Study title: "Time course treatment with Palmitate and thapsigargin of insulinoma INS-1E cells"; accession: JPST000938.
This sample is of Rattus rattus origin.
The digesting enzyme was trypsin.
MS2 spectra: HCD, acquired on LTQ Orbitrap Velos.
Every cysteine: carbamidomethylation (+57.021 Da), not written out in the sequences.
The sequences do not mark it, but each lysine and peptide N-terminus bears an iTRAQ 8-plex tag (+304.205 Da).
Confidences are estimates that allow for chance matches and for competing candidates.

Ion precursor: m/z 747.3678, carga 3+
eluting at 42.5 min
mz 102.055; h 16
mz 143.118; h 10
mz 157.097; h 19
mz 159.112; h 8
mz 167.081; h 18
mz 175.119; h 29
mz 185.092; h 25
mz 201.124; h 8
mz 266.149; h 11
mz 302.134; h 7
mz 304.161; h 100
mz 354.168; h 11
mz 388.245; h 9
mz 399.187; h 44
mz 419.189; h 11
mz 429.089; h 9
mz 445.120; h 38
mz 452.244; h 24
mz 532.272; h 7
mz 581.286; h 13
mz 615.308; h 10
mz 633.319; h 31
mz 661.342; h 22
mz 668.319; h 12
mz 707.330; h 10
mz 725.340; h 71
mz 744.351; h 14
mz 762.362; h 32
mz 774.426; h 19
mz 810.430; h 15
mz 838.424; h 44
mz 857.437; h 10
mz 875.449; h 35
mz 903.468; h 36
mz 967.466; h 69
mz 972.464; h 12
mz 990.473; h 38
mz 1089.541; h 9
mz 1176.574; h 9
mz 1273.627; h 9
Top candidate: M(+15.99)ESGIEPSVDLETLDER
How sure: 99%
Close rivals: none found
Mods: oxidation on M1
Chemical formula: C86[13C]7H154N23[15N]O37S
Theoretical neutral mass: 2239.0833 Da
Backbone bonds with an ion: 16 of 16
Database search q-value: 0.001
Precursor neutral mass: 2239.082 Da
Explained peaks: {"imm E": 102.055, "internal PS-28": 157.097, "internal PS-18": 167.081, "y1": 175.119, "internal PS": 185.092, "internal SVD": 302.134, "y2": 304.161, "internal PSVD": 399.187, "y3": 419.189, "b1": 452.244, "y4": 532.272, "b2": 581.286, "y5-18": 615.308, "y5": 633.319, "b4-64": 661.342, "b3": 668.319, "b4-18": 707.330, "b4": 725.340, "y6-18": 744.351, "y6": 762.362, "b5-64": 774.426, "a5": 810.430, "b5": 838.424, "y7-18": 857.437, "y7": 875.449, "b6-64": 903.468, "b6": 967.466, "y8-18": 972.464, "y8": 990.473, "y9": 1089.541, "y10": 1176.574, "y11": 1273.627}